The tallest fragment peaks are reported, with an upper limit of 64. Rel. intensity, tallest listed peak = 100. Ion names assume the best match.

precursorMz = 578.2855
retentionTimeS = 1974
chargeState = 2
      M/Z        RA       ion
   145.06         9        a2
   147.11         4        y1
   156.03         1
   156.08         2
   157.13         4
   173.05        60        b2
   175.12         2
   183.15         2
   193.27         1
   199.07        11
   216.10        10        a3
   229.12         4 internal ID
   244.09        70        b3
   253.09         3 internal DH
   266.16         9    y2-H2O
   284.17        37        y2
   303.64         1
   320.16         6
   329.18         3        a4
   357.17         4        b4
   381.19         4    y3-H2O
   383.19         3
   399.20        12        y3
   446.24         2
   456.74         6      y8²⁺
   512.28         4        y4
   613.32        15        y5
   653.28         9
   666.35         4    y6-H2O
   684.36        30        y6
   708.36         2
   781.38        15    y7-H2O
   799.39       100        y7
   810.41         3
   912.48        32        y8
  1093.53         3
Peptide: DGAIDATIDHK
Match confidence: very strong
Modifications: none | Calculated mass: 1154.5568 Da | Precursor mass error: -0.3 ppm | Cleavages seen: 9 of 10 | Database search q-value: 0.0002 | Observed mass: 1154.556 Da

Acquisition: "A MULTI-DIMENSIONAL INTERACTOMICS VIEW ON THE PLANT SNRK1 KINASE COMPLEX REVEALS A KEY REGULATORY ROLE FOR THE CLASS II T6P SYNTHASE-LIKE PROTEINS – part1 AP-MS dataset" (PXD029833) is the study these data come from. The biological source of the sample is Arabidopsis thaliana. Proteins were digested with trypsin.